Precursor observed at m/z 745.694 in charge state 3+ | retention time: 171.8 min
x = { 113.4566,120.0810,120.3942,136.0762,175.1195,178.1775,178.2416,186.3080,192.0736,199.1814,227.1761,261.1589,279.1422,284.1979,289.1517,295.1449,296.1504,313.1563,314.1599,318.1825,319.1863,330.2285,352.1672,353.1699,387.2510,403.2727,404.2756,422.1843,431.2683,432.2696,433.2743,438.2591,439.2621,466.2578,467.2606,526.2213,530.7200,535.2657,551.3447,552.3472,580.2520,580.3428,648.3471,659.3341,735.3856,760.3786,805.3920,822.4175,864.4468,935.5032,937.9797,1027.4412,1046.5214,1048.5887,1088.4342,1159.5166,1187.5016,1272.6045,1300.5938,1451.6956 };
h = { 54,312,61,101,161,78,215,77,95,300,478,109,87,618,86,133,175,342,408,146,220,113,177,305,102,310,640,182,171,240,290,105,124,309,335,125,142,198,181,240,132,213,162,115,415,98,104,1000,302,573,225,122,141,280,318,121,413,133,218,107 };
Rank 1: GSDTFDTLAAAVILSSLIC[Carbamidomethyl]SR with a calcium ion in place of two protons (+37.947 Da) (unlocalised)
Estimated probability: 0.90
From protein: Uncharacterized helicase C28H8.3 (C28H8.3, Q09475); Organism: Caenorhabditis elegans
What each peak is: 822.4175 y7 | 284.1979 AVI internal | 935.5032 y8 | 735.3856 y6 | 1187.5016 b12 | 1088.4342 b11 | 120.0810 immonium F | 864.4468 y16 2+ | 1048.5887 y9 | 937.9797 y17 2+ | 1300.5938 b13 | 535.2657 y4 | 422.1843 y3 | 648.3471 y5 | 175.1195 y1 | 659.3341 y18 3+ | 805.3920 y7-NH3

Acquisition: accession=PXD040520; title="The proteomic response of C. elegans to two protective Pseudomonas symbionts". The sample was prepared from Caenorhabditis elegans. Experimental condition: material: whole body; genotype: wild type; treatment: Pseudomonas lurida MYb11; time: 12 h post L4 (young adult); medium: peptone-free medium plates. enzyme=trypsin. Setup: Orbitrap Fusion Lumos, HCD.